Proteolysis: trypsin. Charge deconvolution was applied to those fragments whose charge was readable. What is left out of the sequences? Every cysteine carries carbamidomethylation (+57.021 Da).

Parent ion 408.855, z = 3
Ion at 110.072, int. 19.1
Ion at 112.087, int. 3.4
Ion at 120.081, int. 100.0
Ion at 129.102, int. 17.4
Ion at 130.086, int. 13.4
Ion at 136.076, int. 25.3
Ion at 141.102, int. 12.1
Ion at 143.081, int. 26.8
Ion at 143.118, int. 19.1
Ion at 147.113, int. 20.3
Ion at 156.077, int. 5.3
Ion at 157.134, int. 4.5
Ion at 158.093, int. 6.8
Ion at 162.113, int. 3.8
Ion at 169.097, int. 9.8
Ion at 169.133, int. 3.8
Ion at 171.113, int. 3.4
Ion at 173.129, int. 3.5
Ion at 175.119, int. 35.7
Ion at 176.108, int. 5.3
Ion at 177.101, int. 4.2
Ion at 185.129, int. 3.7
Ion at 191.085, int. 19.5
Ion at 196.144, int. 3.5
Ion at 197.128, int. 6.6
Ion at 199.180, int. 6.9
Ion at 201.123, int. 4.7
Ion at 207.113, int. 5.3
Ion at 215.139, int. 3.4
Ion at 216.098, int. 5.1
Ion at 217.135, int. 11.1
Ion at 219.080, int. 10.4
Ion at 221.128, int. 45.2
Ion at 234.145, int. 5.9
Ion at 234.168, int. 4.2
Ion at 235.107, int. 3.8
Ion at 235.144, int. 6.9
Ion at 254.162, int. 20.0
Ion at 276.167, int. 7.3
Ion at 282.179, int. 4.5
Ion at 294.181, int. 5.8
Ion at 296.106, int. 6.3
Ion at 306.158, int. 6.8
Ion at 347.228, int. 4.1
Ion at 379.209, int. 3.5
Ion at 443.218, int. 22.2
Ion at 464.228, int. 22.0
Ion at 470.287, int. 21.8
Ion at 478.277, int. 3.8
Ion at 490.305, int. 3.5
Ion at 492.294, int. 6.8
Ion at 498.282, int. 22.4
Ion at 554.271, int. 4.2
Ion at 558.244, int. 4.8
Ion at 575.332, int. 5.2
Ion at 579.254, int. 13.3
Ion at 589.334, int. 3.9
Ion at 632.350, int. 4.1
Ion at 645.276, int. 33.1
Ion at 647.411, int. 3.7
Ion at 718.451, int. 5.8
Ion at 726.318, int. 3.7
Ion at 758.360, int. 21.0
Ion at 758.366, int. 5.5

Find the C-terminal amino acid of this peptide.
Arginine, i.e. R.

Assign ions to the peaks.
- 175.119: y1
- 306.158: y2
- 443.218: y3
- 558.244: y4
- 645.276: y5
- 758.360: y6
- 158.093: y1-NH3
- 221.128: a2
- 110.072: imm(H)
- 112.087: imm(R-NH3)
- 120.081: imm(F)

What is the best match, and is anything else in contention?
TFSMLSDHMR - 99%

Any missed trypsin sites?
Zero.

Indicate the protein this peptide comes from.
RING-type E3 ubiquitin transferase (SFRICE_000945, A0A2H1WY04, Spodoptera frugiperda), residues 142 to 151; it is shared, with other genes numbering 1.

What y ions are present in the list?
y1, y2, y3, y4, y5 and y6.